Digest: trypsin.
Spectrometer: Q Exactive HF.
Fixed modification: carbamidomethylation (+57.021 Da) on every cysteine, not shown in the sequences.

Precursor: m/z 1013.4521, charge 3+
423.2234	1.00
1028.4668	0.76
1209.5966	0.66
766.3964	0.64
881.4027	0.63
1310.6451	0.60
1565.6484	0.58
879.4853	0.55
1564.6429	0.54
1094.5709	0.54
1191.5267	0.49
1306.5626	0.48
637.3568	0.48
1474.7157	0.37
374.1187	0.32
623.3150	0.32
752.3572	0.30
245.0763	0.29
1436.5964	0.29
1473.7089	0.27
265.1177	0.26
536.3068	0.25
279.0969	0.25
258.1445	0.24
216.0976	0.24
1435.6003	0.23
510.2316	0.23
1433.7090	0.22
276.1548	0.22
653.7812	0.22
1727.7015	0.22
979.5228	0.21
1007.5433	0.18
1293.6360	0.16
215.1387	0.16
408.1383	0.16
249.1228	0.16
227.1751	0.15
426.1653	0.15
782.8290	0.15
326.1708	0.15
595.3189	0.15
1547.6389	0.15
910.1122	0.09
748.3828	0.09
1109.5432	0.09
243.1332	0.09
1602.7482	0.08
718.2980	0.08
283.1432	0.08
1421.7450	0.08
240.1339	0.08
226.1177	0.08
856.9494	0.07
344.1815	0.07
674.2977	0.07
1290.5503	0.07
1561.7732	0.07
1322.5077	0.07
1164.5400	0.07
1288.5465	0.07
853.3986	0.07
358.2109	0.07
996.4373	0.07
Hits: {"LSDHGLEEFYDEEYTDSQIETIFEK picked at isotope +1": 0.90}
Mods: none; Elemental formula: C135H193N29O51; Backbone bonds with an ion: 19 of 24; Observed mass: 3037.334 Da (M+1 peak); Order not shown by the fragments: L1-G5, E24-K25
Interpreted peaks: 423.2234 [y3] | 1028.4668 [b9] | 1209.5966 [y10] | 766.3964 [y6] | 881.4027 [b8] | 1310.6451 [y11] | 1565.6484 [b13 M+1] | 879.4853 [y7] | 1564.6429 [b13] | 1094.5709 [y9] | 1191.5267 [b10] | 1306.5626 [b11] | 637.3568 [y5] | 1474.7157 [y12 M+1] | 374.1187 [internal DEE] | 623.3150 [b6] | 752.3572 [b7] | 245.0763 [internal DE] | 1436.5964 [b12 M+1] | 1473.7089 [y12] | 265.1177 [internal YT] | 536.3068 [y4] | 279.0969 [internal YD] | 258.1445 [y2-H2O] | 216.0976 [internal SQ] | 1435.6003 [b12] | 510.2316 [b5] | 276.1548 [y2] | 653.7812 [b11 2+] | 1727.7015 [b14] | 1007.5433 [y8] | 215.1387 [internal TI] | 408.1383 [internal YDE] | 426.1653 [internal FYD] | 782.8290 [b13 2+] | 326.1708 [internal IET-H2O] | 595.3189 [a6] | 748.3828 [y6-H2O] | 243.1332 [internal LE] | 1602.7482 [y13] | 718.2980 [b12 2+] | 344.1815 [internal IET] | 1288.5465 [b11-H2O] | 853.3986 [a8] | 996.4373 [y16-H2O 2+]